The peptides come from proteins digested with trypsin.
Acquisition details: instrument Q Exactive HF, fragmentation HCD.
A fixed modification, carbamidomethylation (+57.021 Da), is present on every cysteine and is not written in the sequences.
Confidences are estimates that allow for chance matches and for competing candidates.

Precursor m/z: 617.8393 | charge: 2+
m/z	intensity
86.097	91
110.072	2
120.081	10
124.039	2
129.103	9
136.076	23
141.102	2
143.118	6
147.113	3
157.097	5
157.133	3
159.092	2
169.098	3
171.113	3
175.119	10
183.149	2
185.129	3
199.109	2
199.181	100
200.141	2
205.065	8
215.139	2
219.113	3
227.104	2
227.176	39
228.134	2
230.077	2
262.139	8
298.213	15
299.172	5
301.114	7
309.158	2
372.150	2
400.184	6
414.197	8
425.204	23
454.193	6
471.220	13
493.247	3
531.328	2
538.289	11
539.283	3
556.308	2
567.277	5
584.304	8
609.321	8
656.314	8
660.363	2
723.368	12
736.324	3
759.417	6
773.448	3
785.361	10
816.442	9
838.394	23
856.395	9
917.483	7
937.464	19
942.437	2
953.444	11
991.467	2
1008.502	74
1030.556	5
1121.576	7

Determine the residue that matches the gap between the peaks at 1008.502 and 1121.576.
Gap: 113.074 | Match: leucine or isoleucine (L/I) | Residue mass: 113.084

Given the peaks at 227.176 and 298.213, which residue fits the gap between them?
Measured gap 71.037 versus residue mass 71.037: a match to alanine (A).

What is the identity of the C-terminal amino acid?
Residue: lysine (K).

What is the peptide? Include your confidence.
IIAVDNALYDK
Estimated confidence: 0.99
Next best: nothing close

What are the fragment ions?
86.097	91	immonium L/I
110.072	2	unknown
120.081	10	unknown
124.039	2	unknown
129.103	9	y1-H2O
136.076	23	immonium Y
141.102	2	unknown
143.118	6	internal-AV-CO
147.113	3	y1
157.097	5	unknown
157.133	3	internal-IA-CO
159.092	2	unknown
169.098	3	unknown
171.113	3	internal-AV
175.119	10	unknown
183.149	2	unknown
185.129	3	internal-IA
199.109	2	unknown
199.181	100	a2
200.141	2	unknown
205.065	8	unknown
215.139	2	unknown
219.113	3	unknown
227.104	2	unknown
227.176	39	b2
228.134	2	unknown
230.077	2	internal-DN
262.139	8	y2
298.213	15	b3
299.172	5	internal-NAL
301.114	7	internal-DNA
309.158	2	unknown
372.150	2	unknown
400.184	6	internal-AVDN
414.197	8	internal-DNAL
425.204	23	y3
454.193	6	unknown
471.220	13	unknown
493.247	3	unknown
531.328	2	unknown
538.289	11	y4
539.283	3	unknown
556.308	2	unknown
567.277	5	unknown
584.304	8	unknown
609.321	8	y5
656.314	8	unknown
660.363	2	unknown
723.368	12	y6
736.324	3	unknown
759.417	6	unknown
773.448	3	unknown
785.361	10	unknown
816.442	9	unknown
838.394	23	y7
856.395	9	unknown
917.483	7	unknown
937.464	19	y8
942.437	2	unknown
953.444	11	unknown
991.467	2	y9-NH3
1008.502	74	y9
1030.556	5	unknown
1121.576	7	y10

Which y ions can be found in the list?
y1, y2, y3, y4, y5, y6, y7, y8, y9 and y10.